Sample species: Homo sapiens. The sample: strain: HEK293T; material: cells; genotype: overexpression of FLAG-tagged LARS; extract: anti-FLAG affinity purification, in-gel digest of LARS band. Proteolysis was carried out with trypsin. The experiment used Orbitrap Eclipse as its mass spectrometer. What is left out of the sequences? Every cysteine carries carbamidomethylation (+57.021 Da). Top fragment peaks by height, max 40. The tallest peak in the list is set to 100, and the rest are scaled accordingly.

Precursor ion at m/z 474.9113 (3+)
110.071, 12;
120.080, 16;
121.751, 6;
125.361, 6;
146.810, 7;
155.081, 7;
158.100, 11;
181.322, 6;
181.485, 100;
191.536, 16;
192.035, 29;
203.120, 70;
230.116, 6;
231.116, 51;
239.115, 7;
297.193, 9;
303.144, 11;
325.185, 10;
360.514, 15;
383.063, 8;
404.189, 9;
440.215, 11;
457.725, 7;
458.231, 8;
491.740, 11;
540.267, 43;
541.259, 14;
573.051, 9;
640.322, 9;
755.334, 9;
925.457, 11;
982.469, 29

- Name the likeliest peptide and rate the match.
  MVIPGGIDVHTHF, probability 99%

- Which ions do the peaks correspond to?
  110.071 = imm H; 120.080 = imm F; 155.081 = internal PG; 203.120 = a(2); 231.116 = b(2); 239.115 = internal HT; 303.144 = y(2); 325.185 = internal IPGG; 360.514 = y(10)^3; 404.189 = y(3); 440.215 = internal PGGID; 491.740 = y(9)^2; 540.267 = y(10)^2; 541.259 = y(4); 640.322 = y(5); 755.334 = y(6); 925.457 = y(8); 982.469 = y(9)